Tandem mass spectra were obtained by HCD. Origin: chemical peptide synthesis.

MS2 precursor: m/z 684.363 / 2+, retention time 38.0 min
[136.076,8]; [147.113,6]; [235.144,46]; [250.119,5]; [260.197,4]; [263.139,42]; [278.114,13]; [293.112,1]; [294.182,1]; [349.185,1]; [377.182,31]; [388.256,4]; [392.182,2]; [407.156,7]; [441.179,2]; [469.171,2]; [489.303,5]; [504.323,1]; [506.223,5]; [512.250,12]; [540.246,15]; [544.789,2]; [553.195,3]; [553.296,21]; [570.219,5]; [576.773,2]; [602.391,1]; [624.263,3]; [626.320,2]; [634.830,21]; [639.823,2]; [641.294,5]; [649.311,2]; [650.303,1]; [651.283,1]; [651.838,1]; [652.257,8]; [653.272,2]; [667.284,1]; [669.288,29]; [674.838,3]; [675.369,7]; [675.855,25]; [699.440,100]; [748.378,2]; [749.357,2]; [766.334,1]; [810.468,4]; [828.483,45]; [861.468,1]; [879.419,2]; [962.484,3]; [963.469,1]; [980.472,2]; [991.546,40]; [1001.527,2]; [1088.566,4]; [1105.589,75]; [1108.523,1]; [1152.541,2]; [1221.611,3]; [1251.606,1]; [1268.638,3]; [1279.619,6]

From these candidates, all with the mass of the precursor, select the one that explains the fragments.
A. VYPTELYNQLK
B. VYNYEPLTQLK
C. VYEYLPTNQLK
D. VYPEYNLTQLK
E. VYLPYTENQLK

B, i.e. VYNYEPLTQLK. Count the b and y ions that match: 11 for A, 20 for B, 12 for C, 15 for D and 11 for E.

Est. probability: 0.99
Fragment matches:
136.076,Y immonium
147.113,y1+
235.144,a2+
250.119,int(YN-CO)
260.197,y2+
263.139,b2+
278.114,int(YN)
293.112,int(YE)
349.185,a3+
377.182,b3+
388.256,y3+
407.156,int(NYE)
441.179,int(YNY)
489.303,y4+
512.250,a4+
540.246,b4+
544.789,y9-NH3++
553.296,y9++
570.219,int(YNYE)
602.391,y5+
626.320,y10-NH3++
634.830,y10++
641.294,a5+
651.283,b5-H2O+
652.257,b5-NH3+
669.288,b5+
675.855,p-NH3++
699.440,y6+
766.334,b6+
810.468,y7-H2O+
828.483,y7+
879.419,b7+
980.472,b8+
991.546,y8+
1088.566,y9-NH3+
1105.589,y9+
1108.523,b9+
1221.611,b10+